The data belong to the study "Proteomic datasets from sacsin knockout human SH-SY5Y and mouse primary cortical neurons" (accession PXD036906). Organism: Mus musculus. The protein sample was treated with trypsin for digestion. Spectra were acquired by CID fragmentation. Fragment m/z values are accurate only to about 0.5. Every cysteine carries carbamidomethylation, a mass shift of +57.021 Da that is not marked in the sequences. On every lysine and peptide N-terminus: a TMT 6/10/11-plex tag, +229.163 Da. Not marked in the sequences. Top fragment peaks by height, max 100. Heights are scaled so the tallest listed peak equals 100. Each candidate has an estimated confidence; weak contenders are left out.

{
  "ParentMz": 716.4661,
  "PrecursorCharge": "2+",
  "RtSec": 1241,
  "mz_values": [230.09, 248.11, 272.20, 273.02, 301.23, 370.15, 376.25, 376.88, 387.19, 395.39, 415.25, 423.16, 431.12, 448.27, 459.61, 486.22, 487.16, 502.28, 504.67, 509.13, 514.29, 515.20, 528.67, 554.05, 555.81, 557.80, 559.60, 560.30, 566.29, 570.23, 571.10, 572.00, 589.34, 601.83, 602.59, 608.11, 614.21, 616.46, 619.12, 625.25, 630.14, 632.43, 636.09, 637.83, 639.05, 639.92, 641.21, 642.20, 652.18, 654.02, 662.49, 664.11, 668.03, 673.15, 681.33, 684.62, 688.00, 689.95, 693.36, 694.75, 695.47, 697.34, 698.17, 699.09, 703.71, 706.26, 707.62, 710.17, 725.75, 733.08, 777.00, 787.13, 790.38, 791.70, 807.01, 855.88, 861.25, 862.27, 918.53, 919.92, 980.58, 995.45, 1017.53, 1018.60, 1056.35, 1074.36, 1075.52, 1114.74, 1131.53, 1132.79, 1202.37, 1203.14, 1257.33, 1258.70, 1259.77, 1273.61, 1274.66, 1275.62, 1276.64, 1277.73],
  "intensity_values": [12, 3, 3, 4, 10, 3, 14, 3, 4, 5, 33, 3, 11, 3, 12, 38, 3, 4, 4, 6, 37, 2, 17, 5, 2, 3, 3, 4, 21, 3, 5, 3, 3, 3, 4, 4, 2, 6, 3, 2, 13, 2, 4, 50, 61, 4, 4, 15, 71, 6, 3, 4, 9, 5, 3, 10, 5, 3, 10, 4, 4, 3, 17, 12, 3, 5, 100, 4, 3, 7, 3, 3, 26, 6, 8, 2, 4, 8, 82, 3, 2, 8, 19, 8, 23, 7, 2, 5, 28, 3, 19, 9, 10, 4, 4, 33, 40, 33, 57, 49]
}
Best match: ANVGAGKK
Confidence in the match: 99%
Modifications: only the fixed ones
Chemical formula: C55[13C]12H117N14[15N]3O16
Theoretical neutral mass: 1430.9178 Da
Share of listed intensity explained: 41%
Species: Mus musculus
Observed mass: 1430.918 Da
Peak annotations:
273.02 a1
301.23 b1
376.25 y1
387.19 a2
415.25 b2
431.12 y4(2+)
459.61 y5(2+)
486.22 a3
514.29 b3
515.20 b3 isotope
528.67 b7(2+)
566.29 y7(2+)
571.10 b4
625.25 b5-NH3
642.20 b5
681.33 b6-H2O
707.62 parent-H2O(2+)
790.38 y3
918.53 y5
1017.53 y6
1018.60 y6 isotope
1056.35 b7
1131.53 y7